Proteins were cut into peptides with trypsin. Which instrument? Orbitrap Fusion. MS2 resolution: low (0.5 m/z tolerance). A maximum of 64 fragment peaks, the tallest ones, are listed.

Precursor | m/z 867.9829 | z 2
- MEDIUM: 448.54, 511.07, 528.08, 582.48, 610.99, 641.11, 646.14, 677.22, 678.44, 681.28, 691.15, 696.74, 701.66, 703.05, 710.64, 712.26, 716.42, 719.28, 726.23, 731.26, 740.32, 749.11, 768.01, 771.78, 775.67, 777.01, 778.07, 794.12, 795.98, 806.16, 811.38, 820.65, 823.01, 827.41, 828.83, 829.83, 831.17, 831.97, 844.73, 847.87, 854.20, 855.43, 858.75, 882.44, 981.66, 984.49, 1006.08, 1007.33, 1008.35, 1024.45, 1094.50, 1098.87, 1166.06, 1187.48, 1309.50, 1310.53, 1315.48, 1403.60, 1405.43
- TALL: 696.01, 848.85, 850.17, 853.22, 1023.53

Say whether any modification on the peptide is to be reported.
None to report.

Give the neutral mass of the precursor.
The m/z less the proton mass (1.00728), all multiplied by 2, is 1733.951 Da.

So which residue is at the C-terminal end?
R = arginine.

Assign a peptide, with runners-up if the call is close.
LAIQSGAAGIIVSNHGAR
Posterior probability: 0.99

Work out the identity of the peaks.
641.11 -> y6 or b7, 712.26 -> b8, 719.28 -> y15++, 740.32 -> y7, 811.38 -> y17++, 853.22 -> y8, 854.20 -> y8 isotope, 858.75 -> precursor-H2O++, 882.44 -> b10, 1023.53 -> y10, 1024.45 -> y10 isotope, 1094.50 -> y11 or b12, 1309.50 -> y14, 1310.53 -> y14 isotope